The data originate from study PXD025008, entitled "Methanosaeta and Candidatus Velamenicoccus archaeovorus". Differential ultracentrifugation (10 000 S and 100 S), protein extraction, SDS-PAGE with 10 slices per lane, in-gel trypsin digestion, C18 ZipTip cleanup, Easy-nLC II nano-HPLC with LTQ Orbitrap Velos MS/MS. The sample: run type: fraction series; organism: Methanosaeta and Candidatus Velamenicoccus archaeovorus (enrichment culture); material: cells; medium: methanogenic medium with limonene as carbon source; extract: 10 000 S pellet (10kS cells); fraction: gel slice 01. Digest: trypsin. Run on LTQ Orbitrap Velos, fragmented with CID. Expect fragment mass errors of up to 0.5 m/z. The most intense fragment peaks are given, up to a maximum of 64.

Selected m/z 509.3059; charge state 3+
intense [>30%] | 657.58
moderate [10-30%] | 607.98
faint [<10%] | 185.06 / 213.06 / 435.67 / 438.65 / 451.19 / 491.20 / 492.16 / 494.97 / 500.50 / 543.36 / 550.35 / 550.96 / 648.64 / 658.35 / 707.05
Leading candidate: IVVDSSLRLPLSAR
Confidence: 90%
Modified residues: none
Molecular formula: C67H120N20O20
Theoretical neutral mass: 1524.8988 Da
Error: -1.9 ppm
Matched intensity: 86%
Bond coverage: 4 of 13
Order not shown by the fragments: S5-R14
Fragment matches: 185.06: a2, 213.06: b2, 550.35: y10^2, 607.98: y11^2, 657.58: y12^2, 707.05: y13^2